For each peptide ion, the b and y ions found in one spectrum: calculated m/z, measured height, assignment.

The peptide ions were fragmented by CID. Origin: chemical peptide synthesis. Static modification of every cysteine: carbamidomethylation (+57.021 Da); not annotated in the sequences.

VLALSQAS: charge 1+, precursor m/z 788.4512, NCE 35
284.197	3	b3
305.146	1	y3
392.178	6	y4
397.281	4	b4
484.313	5	b5
505.262	11	y5
576.299	9	y6
612.372	34	b6
683.409	100	b7
689.383	2	y7

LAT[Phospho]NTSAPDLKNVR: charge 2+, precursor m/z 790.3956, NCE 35
274.187	3	y2
366.142	2	b3
388.230	9	y3
421.248	4	y7^2
456.767	4	y8^2
480.185	1	b4
500.283	2	y9^2
516.325	20	y4
550.807	9	y10^2
581.233	2	b5
596.784	7	b11^2
607.828	62	y11^2
629.409	57	y5
653.806	3	b12^2
668.265	6	b6
698.335	20	y12^2
703.340	8	b13^2
733.854	21	y13^2
739.302	10	b7
744.436	12	y6
836.355	4	b8
841.489	100	y7
912.526	29	y8
951.382	7	b9
999.558	26	y9
1064.466	6	b10
1100.606	12	y10
1192.561	4	b11
1214.649	6	y11
1306.604	2	b12
1405.672	7	b13

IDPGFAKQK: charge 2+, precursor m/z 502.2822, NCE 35
229.118	2	b2
388.227	100	y7^2
445.740	4	y8^2
474.303	2	y4
678.393	1	y6
775.446	6	y7

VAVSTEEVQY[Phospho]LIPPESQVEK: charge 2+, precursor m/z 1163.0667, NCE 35
815.415	1	b8
816.410	1	y7
913.463	100	y8
943.473	1	b9
1026.547	5	y9
1078.014	2	y18^2
1113.532	5	y19^2
1139.631	3	y10
1186.503	2	b10
1299.587	12	b11
1412.671	60	b12

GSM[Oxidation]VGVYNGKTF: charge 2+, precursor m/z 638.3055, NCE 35
267.134	23	y2
292.096	5	b3
391.165	16	b4
395.229	11	y3
443.227	2	y8^2
452.250	24	y4
492.761	5	y9^2
505.242	4	b10^2
547.254	100	b6
555.766	73	b11^2
566.293	31	y5
609.795	6	y11^2
710.318	18	b7
729.357	16	y6
824.361	11	b8
828.425	1	y7
881.382	3	b9
885.446	30	y8
1009.477	51	b10
1110.525	3	b11

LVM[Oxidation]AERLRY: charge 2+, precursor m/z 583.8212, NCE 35
182.081	11	y1
213.160	9	b2
304.187	11	y4^2
338.182	11	y2
358.692	36	b6^2
360.195	45	b3
368.709	9	y5^2
404.227	55	y6^2
415.234	7	b7^2
431.232	11	b4
451.266	41	y3
477.745	14	y7^2
493.284	100	b8^2
527.279	9	y8^2
560.275	32	b5
607.367	20	y4
716.376	5	b6
807.447	9	y6
954.483	9	y7
985.561	14	b8

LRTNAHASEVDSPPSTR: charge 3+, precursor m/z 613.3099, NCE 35
270.192	2	b2
279.156	6	y5^2
347.193	31	b6^2
363.199	2	y3
371.240	1	b3
382.712	39	b7^2
426.228	18	b8^2
460.251	14	y4
485.283	4	b4
490.749	62	b9^2
537.757	2	y10^2
540.283	64	b10^2
556.320	17	b5
557.304	55	y5
573.275	5	y11^2
597.797	100	b11^2
641.805	42	y12^2
644.336	67	y6
677.323	2	y13^2
689.839	7	b13^2
693.379	18	b6
734.345	2	y14^2
738.365	1	b14^2
759.363	65	y7
764.416	8	b7
781.882	9	b15^2
784.869	2	y15^2
832.405	3	b16^2
851.448	2	b8
858.432	30	y8
862.919	2	y16^2
980.491	3	b9
987.474	11	y9
1074.506	18	y10
1145.543	7	y11
1281.618	2	b12
1282.602	2	y12

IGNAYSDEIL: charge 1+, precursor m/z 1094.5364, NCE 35
519.256	3	b5
606.288	1	b6
721.315	13	b7
739.351	5	y6
810.388	3	y7
850.358	23	b8
924.431	2	y8
963.442	100	b9
981.452	2	y9

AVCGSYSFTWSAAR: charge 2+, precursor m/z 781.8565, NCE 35
246.156	3	y2
317.193	3	y3
331.143	5	b3
388.165	2	b4
404.225	13	y4
475.197	5	b5
588.278	2	y10^2
590.305	17	y5
616.788	3	y11^2
638.260	10	b6
691.352	19	y6
696.804	100	y12^2
725.292	9	b7
746.338	6	y13^2
838.421	17	y7
872.361	5	b8
925.453	33	y8
973.408	6	b9
1088.516	21	y9
1159.488	7	b10
1175.548	9	y10
1232.569	21	y11
1246.520	3	b11
1317.557	3	b12
1388.594	4	b13
1392.600	4	y12

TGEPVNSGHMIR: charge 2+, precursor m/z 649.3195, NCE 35
288.203	5	y2
407.703	3	y7^2
419.243	4	y3
457.237	2	y8^2
484.240	2	b5
505.722	100	b10^2
556.302	4	y4
562.264	4	b11^2
570.285	4	y10^2
598.283	4	b6
613.324	8	y5
685.315	1	b7
700.356	10	y6
814.399	21	y7
879.396	3	b9
913.467	4	y8
1010.436	23	b10
1123.520	4	b11

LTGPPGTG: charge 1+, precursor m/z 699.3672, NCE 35
331.161	9	y4
369.213	4	b4
428.214	68	y5
466.266	4	b5
485.235	100	y6
523.287	11	b6
586.283	6	y7
624.335	30	b7

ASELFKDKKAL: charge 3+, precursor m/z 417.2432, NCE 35
159.076	8	b2
203.139	1	y2
230.168	2	y4^2
288.119	3	b3
331.234	2	y3
338.687	1	b6^2
351.729	2	y6^2
396.200	2	b7^2
401.203	2	b4
425.263	8	y7^2
459.329	3	y4
481.805	20	y8^2
524.295	5	b9^2
546.327	100	y9^2
548.271	1	b5
559.814	5	b10^2
574.356	2	y5
589.843	45	y10^2
791.393	2	b7

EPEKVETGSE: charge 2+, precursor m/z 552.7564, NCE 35
235.092	13	y2
292.114	25	y3
375.187	17	y7^2
393.162	100	y4
439.709	2	y8^2
479.230	6	b9^2
488.235	8	y9^2
522.204	56	y5
621.273	38	y6
749.368	19	y7
813.399	4	b7
878.410	4	y8
957.452	4	b9

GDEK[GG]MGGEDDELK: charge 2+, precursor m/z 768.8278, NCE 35
260.197	4	y2
302.098	1	b3
374.672	5	y6^2
389.239	5	y3
395.163	1	b7^2
497.213	1	y9^2
504.266	11	y4
517.198	2	b9^2
544.236	17	b4
574.712	1	b10^2
618.282	33	y10^2
619.293	9	y5
639.233	4	b11^2
675.277	50	b5
682.804	25	y11^2
695.775	2	b12^2
732.298	20	b6
740.317	100	y12^2
748.336	8	y6
789.320	4	b7
805.357	19	y7
862.379	98	y8
918.362	6	b8
993.419	63	y9
1033.389	6	b9
1148.416	5	b10
1235.557	2	y10
1277.459	6	b11
1390.543	15	b12